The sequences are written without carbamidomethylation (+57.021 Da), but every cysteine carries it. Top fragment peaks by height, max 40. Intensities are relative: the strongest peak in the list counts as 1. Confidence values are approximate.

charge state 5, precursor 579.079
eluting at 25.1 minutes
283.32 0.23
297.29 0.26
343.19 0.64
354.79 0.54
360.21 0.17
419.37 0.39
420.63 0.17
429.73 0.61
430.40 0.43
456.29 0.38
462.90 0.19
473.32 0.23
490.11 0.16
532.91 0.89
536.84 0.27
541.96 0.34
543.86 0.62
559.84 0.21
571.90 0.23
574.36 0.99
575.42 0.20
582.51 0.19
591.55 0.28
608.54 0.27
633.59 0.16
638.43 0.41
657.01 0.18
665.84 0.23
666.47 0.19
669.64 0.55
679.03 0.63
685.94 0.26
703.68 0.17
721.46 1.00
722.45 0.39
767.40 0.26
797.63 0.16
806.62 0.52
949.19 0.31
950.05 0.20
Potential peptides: {"RGEIHDESGTVVGSHDGYHHFTIGQR": 0.99}
Elemental formula: C123H183N41O41
Theoretical neutral mass: 2890.3495 Da
Explained intensity: 68%
Bonds covered: 18 of 25
Organism: Cutibacterium granulosum
Observed mass: 2890.359 Da
Order taken from the database: R1-E3, G9-T10, S14-H15, G17-Y18, G24-R26
Annotated peaks:
b5^2	297.29
b3	343.19
b6^2	354.79
y3	360.21
b7^2	419.37
y7^2	429.73
b4	456.29
b8^2	462.90
y4	473.32
b10^2	541.96
b16^3	559.84
y5	574.36
y5 isotope	575.42
b11^2	591.55
y10^2	608.54
y18^3 or y11-H2O^2	657.01
y11^2	665.84
b13^2	669.64
b19^3	679.03
y19^3	685.94
y6	721.46
y6 isotope	722.45
y14-H2O^2	797.63
y14^2	806.62
b18^2	949.19

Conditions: Derived from Cutibacterium granulosum DSM 20700. The digestion used trypsin. Tandem mass spectra were obtained on Orbitrap Fusion Lumos by means of CID fragmentation. Expect fragment mass errors of up to 0.5 m/z.